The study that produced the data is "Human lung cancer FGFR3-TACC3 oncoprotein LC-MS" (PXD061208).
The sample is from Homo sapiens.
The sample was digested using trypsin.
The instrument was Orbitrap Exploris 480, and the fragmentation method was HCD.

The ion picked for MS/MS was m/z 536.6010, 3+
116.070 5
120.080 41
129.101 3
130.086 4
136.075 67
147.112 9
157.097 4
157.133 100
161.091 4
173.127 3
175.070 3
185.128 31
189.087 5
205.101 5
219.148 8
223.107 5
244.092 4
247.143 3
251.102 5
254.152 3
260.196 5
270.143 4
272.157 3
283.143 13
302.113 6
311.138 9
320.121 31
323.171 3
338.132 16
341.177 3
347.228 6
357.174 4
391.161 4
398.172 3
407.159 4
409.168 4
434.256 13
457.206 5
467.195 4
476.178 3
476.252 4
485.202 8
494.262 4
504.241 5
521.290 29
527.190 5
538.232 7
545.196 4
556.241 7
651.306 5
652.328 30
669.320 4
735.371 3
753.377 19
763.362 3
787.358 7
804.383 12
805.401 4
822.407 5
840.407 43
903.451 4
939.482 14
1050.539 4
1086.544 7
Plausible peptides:
1. AISSYFVSTMSSSIK (confidence 0.99)
Formula: C71H114N16O24S; Calculated monoisotopic mass: 1606.7913 Da; Precursor error: -6.3 ppm; Matched intensity: 81%; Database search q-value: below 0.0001; Organism: Homo sapiens; Precursor neutral mass: 1606.781 Da
Peak assignments: 147.112 = y1; 260.196 = y2; 347.228 = y3; 434.256 = y4; 521.290 = y5; 652.328 = y6; 753.377 = y7; 840.407 = y8; 939.482 = y9; 1086.544 = y10; 185.128 = b2; 272.157 = b3; 669.320 = b6; 129.101 = y1-H2O; 130.086 = y1-NH3; 735.371 = y7-H2O; 254.152 = b3-H2O; 341.177 = b4-H2O; 504.241 = b5-H2O; 651.306 = b6-H2O; 157.133 = a2; 161.091 = int. ST-CO; 175.070 = int. SS; 189.087 = int. ST; 219.148 = int. FV-CO; 223.107 = int. SY-CO; 247.143 = int. FV; 251.102 = int. SY; 283.143 = int. YF-CO; 311.138 = int. YF; 320.121 = int. SSY-H2O; 338.132 = int. SSY; 407.159 = int. STMS; 485.202 = int. SSYF; 120.080 = Imm-F; 136.075 = Imm-Y